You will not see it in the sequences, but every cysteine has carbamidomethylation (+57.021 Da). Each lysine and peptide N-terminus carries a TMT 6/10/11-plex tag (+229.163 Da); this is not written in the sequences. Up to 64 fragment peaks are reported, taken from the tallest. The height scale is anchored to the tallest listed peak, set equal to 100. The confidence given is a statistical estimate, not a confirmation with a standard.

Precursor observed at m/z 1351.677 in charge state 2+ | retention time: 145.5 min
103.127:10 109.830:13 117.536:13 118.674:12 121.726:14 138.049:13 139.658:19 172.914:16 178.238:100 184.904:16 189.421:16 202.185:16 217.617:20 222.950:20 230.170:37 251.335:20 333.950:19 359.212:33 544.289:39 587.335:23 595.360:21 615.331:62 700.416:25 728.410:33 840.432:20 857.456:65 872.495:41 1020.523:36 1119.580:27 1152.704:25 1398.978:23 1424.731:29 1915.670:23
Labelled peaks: 872.495 y_7, 359.212 b_1 +E, 544.289 b_3 +GQ, 615.331 b_4 +A, 728.410 b_5 +L, 857.456 b_6 +E, 1020.523 b_7 +Y, 1119.580 b_8 +V, 595.360 y_5-NH3, 840.432 b_6-NH3, 587.335 a_4, 700.416 a_5, 230.170 tag ion
Assignment: EGQALEYVCPSGFYPYPVQIR, probability 90%
Formula: C122[13C]4H185N28[15N]O35S; Cleavages seen: 8 of 20; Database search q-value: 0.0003

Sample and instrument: The specimen is from Felis catus. Sample conditions: material: kidney cortex. The peptides result from digestion with trypsin. For these measurements the instrument was Orbitrap Fusion Lumos.